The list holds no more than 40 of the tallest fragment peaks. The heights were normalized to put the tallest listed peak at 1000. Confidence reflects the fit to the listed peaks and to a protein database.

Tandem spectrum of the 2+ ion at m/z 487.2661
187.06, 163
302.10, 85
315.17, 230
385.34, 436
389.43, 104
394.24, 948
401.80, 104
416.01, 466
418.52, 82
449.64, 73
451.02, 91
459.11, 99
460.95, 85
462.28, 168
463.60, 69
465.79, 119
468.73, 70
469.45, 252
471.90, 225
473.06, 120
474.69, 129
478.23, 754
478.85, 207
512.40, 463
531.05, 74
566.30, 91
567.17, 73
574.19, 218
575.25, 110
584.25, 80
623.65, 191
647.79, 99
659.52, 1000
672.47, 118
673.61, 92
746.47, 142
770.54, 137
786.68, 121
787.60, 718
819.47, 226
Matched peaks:
512.40 → y4
659.52 → y5
787.60 → y6
394.24 → y6^2
459.11 → y7^2
187.06 → b2
315.17 → b3
462.28 → b4
672.47 → b6
819.47 → b7
770.54 → y6-17
478.23 → parent-18^2
Shortlist:
#1 GEQFPIFK[Label:13C(6)15N(2)] - 0.99
Molecular formula: C41[13C]6H68N8[15N]2O12; Theoretical neutral mass: 972.5160 Da; Error: +1.7 ppm; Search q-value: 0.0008; Protein match: thioredoxin-dependent peroxiredoxin (NWMN_1755, A0A0H3K9A6); Residues the ladder does not order: P5-I6

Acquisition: Material from Staphylococcus aureus subsp. aureus str. Newman was analysed. The digestion used trypsin. Dissociation method: CID. Expect fragment mass errors of up to 0.5 m/z.